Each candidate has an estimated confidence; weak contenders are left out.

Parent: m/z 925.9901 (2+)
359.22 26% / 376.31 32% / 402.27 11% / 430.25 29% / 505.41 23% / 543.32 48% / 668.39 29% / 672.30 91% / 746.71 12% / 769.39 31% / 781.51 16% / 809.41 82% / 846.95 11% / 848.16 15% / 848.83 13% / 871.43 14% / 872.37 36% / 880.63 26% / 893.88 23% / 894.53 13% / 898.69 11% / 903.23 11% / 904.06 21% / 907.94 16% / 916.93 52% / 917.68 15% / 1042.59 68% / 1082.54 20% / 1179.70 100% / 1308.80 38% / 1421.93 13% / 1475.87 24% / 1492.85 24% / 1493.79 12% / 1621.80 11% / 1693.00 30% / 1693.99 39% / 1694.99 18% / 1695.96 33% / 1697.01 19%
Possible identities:
  [+229.1629]-EALEHLC[+57.0215]TYEK[+229.1629] (almost certain, 99%)
PTMs: a TMT 6/10/11-plex tag on the N-terminus, carbamidomethylation on C7 and a TMT 6/10/11-plex tag on K11 | Formula: C76[13C]8H133N17[15N]2O25S | Bond coverage: 9 of 10 | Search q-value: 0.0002 | Source protein: N-alpha-acetyltransferase 15, NatA auxiliary subunit (Naa15, Q80UM3) | Location: 208-218 | Protein's organism: Mus musculus
Assignments:
m/z 359.22: b1
m/z 376.31: y1
m/z 402.27: a2
m/z 430.25: b2
m/z 505.41: y2
m/z 543.32: b3
m/z 668.39: y3
m/z 672.30: b4
m/z 769.39: y4
m/z 809.41: b5
m/z 894.53: a6
m/z 916.93: prec-H2O^2
m/z 1042.59: y6
m/z 1082.54: b7
m/z 1179.70: y7
m/z 1308.80: y8
m/z 1421.93: y9
m/z 1475.87: b10 or y10-NH3
m/z 1492.85: y10
m/z 1493.79: y10 13C

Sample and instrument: The origin of the sample is Mus musculus. Conditions of this sample: material: liver; strain: Collaborative Cross inbred strains (mixed); mixed: 10 Collaborative Cross mice of both sexes plus pooled reference channel. The proteins had been digested by trypsin. Mass spectrometer Orbitrap Fusion Lumos, fragmentation CID. Fragments were measured at unit resolution, so match them within 0.5 m/z.